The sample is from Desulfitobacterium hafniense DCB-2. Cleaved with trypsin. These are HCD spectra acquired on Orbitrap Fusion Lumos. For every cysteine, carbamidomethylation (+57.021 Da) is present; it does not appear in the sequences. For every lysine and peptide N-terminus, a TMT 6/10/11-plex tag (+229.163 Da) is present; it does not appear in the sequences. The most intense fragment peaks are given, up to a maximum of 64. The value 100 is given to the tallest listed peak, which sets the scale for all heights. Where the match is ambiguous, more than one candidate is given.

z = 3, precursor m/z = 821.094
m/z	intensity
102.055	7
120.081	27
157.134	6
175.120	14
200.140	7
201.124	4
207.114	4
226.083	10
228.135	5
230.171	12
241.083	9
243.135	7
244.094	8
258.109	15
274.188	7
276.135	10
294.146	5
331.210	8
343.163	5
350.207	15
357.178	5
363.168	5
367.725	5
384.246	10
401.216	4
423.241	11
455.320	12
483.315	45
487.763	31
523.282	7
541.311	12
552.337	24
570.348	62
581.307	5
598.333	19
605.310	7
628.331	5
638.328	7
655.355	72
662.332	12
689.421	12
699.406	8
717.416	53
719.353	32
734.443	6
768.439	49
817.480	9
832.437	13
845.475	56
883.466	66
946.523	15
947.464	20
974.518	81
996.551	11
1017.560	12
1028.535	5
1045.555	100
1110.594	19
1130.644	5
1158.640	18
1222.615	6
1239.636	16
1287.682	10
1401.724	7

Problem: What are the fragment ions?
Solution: 175.120 = y1 +R, 274.188 = y2 +V, 605.310 = y5 +PSM[Oxidation], 662.332 = y6 +G, 719.353 = y7 +G, 832.437 = y8 +I, 947.464 = y9 +D, 384.246 = b2 +PG, 483.315 = b3 +V, 570.348 = b4 +S, 717.416 = b5 +F, 845.475 = b6 +Q, 974.518 = b7 +E, 1045.555 = b8 +A, 1158.640 = b9 +I, 1287.682 = b10 +E, 1401.724 = b11 +N, 541.311 = y5-CH4SO, 598.333 = y6-CH4SO, 655.355 = y7-CH4SO, 768.439 = y8-CH4SO, 883.466 = y9-CH4SO, 996.551 = y10-CH4SO, 1110.594 = y11-CH4SO, 1239.636 = y12-CH4SO, 552.337 = b4-H2O, 699.406 = b5-H2O, 1028.535 = b8-NH3, 455.320 = a3, 689.421 = a5, 817.480 = a6, 946.523 = a7, 1017.560 = a8, 1130.644 = a9, 200.140 = internal-NI-CO, 226.083 = internal-EN-H2O, 228.135 = internal-NI, 243.135 = internal-IE, 244.094 = internal-EN, 258.109 = internal-QE, 276.135 = internal-FQ, 343.163 = internal-NID, 357.178 = internal-IEN, 363.168 = internal-SFQ, 102.055 = immonium E, 120.081 = immonium F, 230.171 = intact tag

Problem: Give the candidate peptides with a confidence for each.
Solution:
1. PGVSFQEAIENIDIGGPSM[Oxidation]VR (85%)
2. PGVSFQEAIENIDIGGP[Oxidation]SMVR (10%)
The site of the modification is ambiguous.

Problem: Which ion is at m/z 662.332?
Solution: The signal at m/z 662.332 is annotated y6: the last 6 residues (GPSMVR), charge 1+.

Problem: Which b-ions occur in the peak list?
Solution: b2, b3, b4, b5, b6, b7, b8, b9, b10 and b11.

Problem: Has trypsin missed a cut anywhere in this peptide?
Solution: It has none.